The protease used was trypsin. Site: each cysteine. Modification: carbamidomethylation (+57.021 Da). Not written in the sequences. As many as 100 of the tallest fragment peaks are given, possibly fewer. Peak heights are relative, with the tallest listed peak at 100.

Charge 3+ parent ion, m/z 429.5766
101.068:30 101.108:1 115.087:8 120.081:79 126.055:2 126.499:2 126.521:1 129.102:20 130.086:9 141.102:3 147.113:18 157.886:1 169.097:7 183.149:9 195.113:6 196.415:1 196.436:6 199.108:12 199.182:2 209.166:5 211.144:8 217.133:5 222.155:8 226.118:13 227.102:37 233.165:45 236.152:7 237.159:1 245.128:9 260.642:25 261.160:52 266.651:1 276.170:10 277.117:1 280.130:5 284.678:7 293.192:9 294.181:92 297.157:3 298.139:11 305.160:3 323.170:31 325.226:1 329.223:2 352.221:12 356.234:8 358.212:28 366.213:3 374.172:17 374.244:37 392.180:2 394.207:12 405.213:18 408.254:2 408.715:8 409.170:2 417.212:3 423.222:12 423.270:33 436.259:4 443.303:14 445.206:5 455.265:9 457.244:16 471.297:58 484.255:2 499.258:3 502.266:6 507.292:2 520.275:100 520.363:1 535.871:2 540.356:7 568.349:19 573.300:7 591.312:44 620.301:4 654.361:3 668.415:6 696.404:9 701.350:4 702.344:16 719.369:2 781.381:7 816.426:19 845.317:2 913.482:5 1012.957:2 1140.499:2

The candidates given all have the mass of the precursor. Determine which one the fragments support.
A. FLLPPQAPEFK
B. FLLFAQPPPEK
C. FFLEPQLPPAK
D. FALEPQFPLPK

FLLPPQAPEFK, listed as A.

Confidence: 99%
Assignments: 147.113 y_1, 294.181 y_2, 423.222 y_3, 520.275 y_4, 260.642 y_4++, 591.312 y_5, 719.369 y_6, 816.426 y_7, 408.715 y_7++, 913.482 y_8, 457.244 y_8++, 261.160 b_2, 374.244 b_3, 471.297 b_4, 568.349 b_5, 696.404 b_6, 129.102 y_1-H2O, 130.086 y_1-NH3, 276.170 y_2-H2O, 405.213 y_3-H2O, 502.266 y_4-H2O, 573.300 y_5-H2O, 702.344 y_6-NH3, 356.234 b_3-H2O, 233.165 a_2, 443.303 a_4, 540.356 a_5, 668.415 a_6, 141.102 internal AP-CO, 169.097 internal AP, 183.149 internal LP-CO, 195.113 internal PP, 199.108 internal PE-CO, 211.144 internal LP, 226.118 internal PQ, 227.102 internal PE, 277.117 internal EF, 280.130 internal APE-H2O, 297.157 internal PQA, 298.139 internal APE, 323.170 internal PPQ, 374.172 internal PEF, 394.207 internal PPQA, 445.206 internal APEF, 620.301 internal PPQAPE, 101.108 immonium K, 120.081 immonium F